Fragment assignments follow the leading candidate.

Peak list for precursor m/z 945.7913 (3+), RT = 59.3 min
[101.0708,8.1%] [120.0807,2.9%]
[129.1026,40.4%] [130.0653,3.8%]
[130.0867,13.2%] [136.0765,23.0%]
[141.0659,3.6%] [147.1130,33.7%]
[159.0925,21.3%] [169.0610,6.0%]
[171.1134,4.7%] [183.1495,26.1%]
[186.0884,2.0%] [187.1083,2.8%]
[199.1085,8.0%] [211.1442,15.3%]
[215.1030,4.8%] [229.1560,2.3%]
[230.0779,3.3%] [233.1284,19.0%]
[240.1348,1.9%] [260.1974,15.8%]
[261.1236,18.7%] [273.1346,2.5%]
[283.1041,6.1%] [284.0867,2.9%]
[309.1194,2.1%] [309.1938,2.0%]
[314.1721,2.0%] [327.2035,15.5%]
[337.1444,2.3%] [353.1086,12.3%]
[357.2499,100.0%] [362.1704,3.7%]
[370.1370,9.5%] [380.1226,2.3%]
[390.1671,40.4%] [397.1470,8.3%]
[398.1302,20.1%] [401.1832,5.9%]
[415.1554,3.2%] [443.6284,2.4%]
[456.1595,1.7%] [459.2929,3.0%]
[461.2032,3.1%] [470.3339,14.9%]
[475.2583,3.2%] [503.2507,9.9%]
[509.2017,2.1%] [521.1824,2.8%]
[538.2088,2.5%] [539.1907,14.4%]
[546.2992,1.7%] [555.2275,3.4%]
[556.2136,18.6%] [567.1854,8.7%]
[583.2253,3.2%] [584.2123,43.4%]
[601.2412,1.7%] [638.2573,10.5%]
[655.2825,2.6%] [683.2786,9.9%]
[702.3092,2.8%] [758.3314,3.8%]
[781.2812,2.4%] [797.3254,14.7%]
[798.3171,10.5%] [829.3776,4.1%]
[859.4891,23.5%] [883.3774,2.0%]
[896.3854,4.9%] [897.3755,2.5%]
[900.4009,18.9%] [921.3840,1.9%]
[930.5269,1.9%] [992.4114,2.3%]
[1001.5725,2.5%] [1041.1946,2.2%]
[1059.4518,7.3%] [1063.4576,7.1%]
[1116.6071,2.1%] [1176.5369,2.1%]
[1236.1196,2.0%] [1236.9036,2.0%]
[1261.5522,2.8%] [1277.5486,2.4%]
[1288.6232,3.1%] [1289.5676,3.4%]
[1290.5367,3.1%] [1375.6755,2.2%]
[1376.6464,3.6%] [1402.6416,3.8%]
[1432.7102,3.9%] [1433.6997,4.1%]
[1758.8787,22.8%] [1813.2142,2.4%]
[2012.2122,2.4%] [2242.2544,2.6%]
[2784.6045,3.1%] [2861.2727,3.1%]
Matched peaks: y1 (147.11) | y2 (260.20) | y3 (357.25) | y4 (470.33) | y7 (859.49) | y8 (930.53) | y9 (1001.57) | y10 (1116.61) | y12 (1288.62) | y13 (1375.68) | y14 (1432.71) | y17 (1758.88) | b2 (186.09) | b4 (415.16) | b5 (601.24) | y1-H2O (129.10) | y1-NH3 (130.09) | b2-NH3 (169.06) | b3-H2O (283.10) | b3-NH3 (284.09) | b4-H2O (397.15) | b4-NH3 (398.13) | b5-H2O (583.23) | b5-NH3 (584.21) | b6-NH3 (683.28) | b7-H2O (797.33) | b7-NH3 (798.32) | b8-H2O (896.39) | b8-NH3 (897.38) | b9-H2O (1059.45) | a1 (101.07) | internal-PT-CO (171.11) | internal-IP-CO (183.15) | internal-VD-CO (187.11) | internal-PT (199.11) | internal-IP (211.14) | internal-VD (215.10) | internal-DN (230.08) | internal-YP-CO (233.13) | internal-AAP (240.13) | internal-YP (261.12) | internal-PTK-H2O (309.19) | internal-VDV (314.17) | internal-PTK (327.20) | internal-YPT (362.17) | internal-PYE (390.17) | internal-WVD (401.18) | internal-APYE (461.20) | internal-PYEI (503.25) | imm. Y (136.08) | imm. W (159.09)
Match: QGDNWVDVYPTKGSGDDAAPYEIPLK
Confidence: near certain
Modifications: none
Elemental formula: C127H187N31O43
Precursor mass error: +4.3 ppm
Matched intensity: 76%
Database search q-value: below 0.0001
Protein: Flagellar filament outer layer protein FlaA (HMPREF9195_00014, A0AA87NNU0)
Residues: 96-121
Measured neutral mass: 2834.352 Da
Residues whose order the peaks leave open: Q1-G2, D3-N4, V6-Y9, P10-K12, G15-D16, P20-E22

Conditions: Recorded for this sample: material: cell pellet. The proteins were cleaved with trypsin. Mass spectrometer: Q Exactive.